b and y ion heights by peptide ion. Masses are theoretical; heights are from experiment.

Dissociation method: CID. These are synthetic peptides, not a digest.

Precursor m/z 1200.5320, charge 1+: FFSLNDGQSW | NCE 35
382.176 30 b3
420.188 10 y3
477.209 70 y4
495.260 40 b4
592.236 210 y5
609.303 110 b5
706.279 849 y6
724.330 509 b6
781.352 160 b7
819.363 330 y7
906.395 470 y8
909.410 769 b8
996.442 999 b9
1053.464 40 y9

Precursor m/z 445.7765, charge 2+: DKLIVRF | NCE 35
166.086 100 y1
244.129 240 b2
267.674 20 y4(2+)
285.186 10 b5(2+)
322.187 70 y2
324.216 20 y5(2+)
357.213 190 b3
363.237 300 b6(2+)
388.263 519 y6(2+)
421.256 340 y3
470.297 170 b4
534.340 609 y4
569.366 50 b5
647.424 999 y5
725.467 80 b6

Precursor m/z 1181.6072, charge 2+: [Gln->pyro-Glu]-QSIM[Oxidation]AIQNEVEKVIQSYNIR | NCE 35
402.246 50 y3
459.191 260 b4
530.228 300 b5
565.309 120 y4
625.349 30 y10(2+)
643.312 140 b6
652.341 290 y5
739.404 20 y12(2+)
771.371 20 b7
780.400 609 y6
791.911 10 b14(2+)
796.426 60 y13(2+)
855.940 10 b15(2+)
860.455 140 y14(2+)
885.413 50 b8
893.484 999 y7
899.456 30 b16(2+)
916.997 90 y15(2+)
952.515 190 y16(2+)
980.988 20 b17(2+)
992.552 559 y8
1014.456 310 b9
1026.033 50 y17(2+)
1038.009 60 b18(2+)
1082.575 40 y18(2+)
1094.551 20 b19(2+)
1113.525 60 b10
1120.647 509 y9
1126.091 60 y19(2+)
1242.567 30 b11
1249.690 410 y10
1348.758 250 y11
1370.662 20 b12
1469.730 250 b13
1477.801 120 y12
1582.815 150 b14
1591.844 240 y13
1710.873 50 b15
1719.902 180 y14
1832.986 50 y15

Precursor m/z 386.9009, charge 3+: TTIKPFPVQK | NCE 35
203.103 238 b2
236.150 95 y4(2+)
344.705 48 b6(2+)
374.240 48 y3
422.258 71 y7(2+)
471.293 119 y4
478.800 999 y8(2+)
529.324 309 y9(2+)
688.403 24 b6
715.414 190 y6